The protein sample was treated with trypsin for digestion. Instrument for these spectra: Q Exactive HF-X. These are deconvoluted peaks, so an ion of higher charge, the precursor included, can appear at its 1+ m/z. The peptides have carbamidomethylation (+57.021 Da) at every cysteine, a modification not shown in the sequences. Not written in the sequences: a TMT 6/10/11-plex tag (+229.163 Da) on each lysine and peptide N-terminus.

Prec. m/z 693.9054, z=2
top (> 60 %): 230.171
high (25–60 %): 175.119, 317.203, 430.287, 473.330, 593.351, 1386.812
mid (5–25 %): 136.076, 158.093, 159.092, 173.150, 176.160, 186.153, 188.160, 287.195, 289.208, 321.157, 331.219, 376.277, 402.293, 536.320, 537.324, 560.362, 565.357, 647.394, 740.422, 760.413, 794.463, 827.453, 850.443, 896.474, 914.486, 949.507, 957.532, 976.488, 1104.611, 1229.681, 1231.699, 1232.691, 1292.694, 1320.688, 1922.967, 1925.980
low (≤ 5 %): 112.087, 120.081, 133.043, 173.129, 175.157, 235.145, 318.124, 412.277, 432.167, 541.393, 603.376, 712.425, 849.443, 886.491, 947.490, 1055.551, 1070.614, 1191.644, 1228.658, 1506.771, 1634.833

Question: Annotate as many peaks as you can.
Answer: y1 at 376.28, y2 at 473.33, y3 at 560.36, y4 at 647.39, y5 at 794.46, y6 at 957.53, y7 at 1070.61, b1 at 317.20, b2 at 430.29, b3 at 593.35, b4 at 740.42, b5 at 827.45, b6 at 914.49, b2-H2O at 412.28, b6-H2O at 896.47, a1 at 289.21, a2 at 402.29, a3 at 565.36, a4 at 712.43, a6 at 886.49, parent at 1386.81, F immonium at 120.08, Y immonium at 136.08, whole tag at 230.17

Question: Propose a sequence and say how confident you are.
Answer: SIYFSSPK
Reliability: high, 99%
Lower-ranked matches: none in contention

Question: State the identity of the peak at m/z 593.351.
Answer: m/z 593.351 is identified as b3, representing the first 3 residues (SIY), charge 1+.